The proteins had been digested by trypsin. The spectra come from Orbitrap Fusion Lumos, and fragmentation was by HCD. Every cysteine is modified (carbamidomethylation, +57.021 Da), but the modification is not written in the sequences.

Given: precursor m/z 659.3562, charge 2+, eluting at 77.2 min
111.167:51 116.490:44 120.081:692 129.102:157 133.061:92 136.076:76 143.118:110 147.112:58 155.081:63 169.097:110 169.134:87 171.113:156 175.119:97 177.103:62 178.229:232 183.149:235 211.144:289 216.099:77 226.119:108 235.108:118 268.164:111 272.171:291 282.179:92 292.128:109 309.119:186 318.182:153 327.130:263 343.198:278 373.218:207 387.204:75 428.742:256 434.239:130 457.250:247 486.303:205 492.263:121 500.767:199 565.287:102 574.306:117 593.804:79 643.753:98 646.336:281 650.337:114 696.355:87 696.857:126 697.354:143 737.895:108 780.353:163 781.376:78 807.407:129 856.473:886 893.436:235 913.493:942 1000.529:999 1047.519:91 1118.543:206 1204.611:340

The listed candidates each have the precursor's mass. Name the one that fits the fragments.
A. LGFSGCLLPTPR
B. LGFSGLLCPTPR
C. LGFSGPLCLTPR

C, which is LGFSGPLCLTPR. b and y ions matched to peaks: 13 for A, 13 for B and 15 for C.

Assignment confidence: very high
Assignments:
m/z 120.08: Imm-F
m/z 143.12: a2
m/z 155.08: int(GP)
m/z 171.11: b2
m/z 175.12: y1
m/z 183.15: int(PL-28)
m/z 211.14: int(PL)
m/z 235.11: int(FS)
m/z 268.16: int(GPL)
m/z 272.17: y2
m/z 292.13: int(GFS)
m/z 318.18: b3
m/z 373.22: y3
m/z 387.20: b4-18
m/z 428.74: y7^2
m/z 457.25: y8^2
m/z 486.30: y4
m/z 500.77: y9^2
m/z 574.31: y10^2
m/z 593.80: y11-18^2
m/z 646.34: y5
m/z 856.47: y7
m/z 913.49: y8
m/z 1000.53: y9
m/z 1204.61: y11